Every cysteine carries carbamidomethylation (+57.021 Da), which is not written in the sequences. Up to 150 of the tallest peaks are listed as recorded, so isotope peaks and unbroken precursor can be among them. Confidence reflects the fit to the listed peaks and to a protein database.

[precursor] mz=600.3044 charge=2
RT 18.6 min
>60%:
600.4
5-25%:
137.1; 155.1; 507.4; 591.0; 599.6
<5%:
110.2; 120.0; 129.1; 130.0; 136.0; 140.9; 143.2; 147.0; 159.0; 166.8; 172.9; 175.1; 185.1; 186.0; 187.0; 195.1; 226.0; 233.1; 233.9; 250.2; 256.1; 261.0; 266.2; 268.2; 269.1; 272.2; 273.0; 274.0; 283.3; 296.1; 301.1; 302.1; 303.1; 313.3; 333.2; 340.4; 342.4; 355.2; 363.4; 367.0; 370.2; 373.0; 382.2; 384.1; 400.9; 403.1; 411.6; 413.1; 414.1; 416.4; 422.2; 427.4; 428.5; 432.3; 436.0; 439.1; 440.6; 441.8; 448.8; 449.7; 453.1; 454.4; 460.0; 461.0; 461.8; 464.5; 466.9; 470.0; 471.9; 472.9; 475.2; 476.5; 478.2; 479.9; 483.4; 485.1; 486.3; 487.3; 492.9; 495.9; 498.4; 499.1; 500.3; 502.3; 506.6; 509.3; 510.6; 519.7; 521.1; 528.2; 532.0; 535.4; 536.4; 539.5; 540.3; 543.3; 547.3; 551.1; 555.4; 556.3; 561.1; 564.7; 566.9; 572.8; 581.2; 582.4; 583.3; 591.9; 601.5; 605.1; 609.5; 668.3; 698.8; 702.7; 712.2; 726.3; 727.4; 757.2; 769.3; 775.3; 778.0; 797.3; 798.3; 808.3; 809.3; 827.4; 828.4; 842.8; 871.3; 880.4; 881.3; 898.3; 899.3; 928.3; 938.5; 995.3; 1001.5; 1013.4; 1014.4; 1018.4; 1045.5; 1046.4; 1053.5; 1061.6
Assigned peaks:
155.1 y1
302.1 y2
403.1 y3
827.4 y6
1013.4 y8
507.4 y8++
564.7 y9++
187.0 b2
274.0 b3
373.0 b4
502.3 b5
668.3 b6
797.3 b7
898.3 b8
1045.5 b9
137.1 y1-H2O
256.1 b3-H2O
355.2 b4-H2O
880.4 b8-H2O
159.0 a2
591.0 precursor-H2O++
120.0 immonium F
798.3 b7 M+1
828.4 y6 M+1
899.3 b8 M+1
1014.4 y8 M+1
1046.4 b9 M+1
ID: ADSVER[+10.0083]ETFK[+8.0142] (high)
Elemental formula: C38[13C]12H80N8[15N]6O19
Theoretical neutral mass: 1198.5949 Da
Error: -0.5 ppm
Intensity explained: 24%
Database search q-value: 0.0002
Precursor neutral mass: 1198.594 Da
Order not fixed by the main ion series: none

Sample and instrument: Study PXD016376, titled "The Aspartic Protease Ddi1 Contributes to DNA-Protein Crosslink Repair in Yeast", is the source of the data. Sample: Saccharomyces cerevisiae. Sample conditions: material: chromatin fraction. Proteins were proteolysed with trypsin. Spectra were acquired by HCD fragmentation; the instrument was Orbitrap Fusion. The fragment scans are low resolution (about ±0.5 m/z).